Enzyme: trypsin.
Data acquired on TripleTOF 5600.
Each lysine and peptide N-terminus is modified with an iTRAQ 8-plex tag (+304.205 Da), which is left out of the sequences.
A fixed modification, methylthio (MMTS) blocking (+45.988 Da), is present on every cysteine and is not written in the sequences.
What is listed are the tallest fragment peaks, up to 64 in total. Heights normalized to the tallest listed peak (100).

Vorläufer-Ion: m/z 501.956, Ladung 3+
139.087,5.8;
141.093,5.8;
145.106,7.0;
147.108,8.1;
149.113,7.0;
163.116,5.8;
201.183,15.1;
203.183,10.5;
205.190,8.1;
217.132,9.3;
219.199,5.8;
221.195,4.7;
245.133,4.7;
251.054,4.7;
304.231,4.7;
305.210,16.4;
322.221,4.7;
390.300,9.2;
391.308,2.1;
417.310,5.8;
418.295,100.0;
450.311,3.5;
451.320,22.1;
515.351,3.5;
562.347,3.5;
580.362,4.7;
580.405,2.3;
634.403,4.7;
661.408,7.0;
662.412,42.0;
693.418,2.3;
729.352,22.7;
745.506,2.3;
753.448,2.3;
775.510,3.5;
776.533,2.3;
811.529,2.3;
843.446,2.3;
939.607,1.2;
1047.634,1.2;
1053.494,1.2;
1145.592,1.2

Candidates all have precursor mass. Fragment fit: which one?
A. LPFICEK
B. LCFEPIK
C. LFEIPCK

Best fit: A
Tally of matched b and y ions: 7 for A, 2 for B and 2 for C.

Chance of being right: 0.99
Annotated peaks: a1 390.30; b1 418.30; y1 451.32; b2 515.35; y2-18 562.35; y2 580.36; b3 662.41; y3 729.35; b4 775.51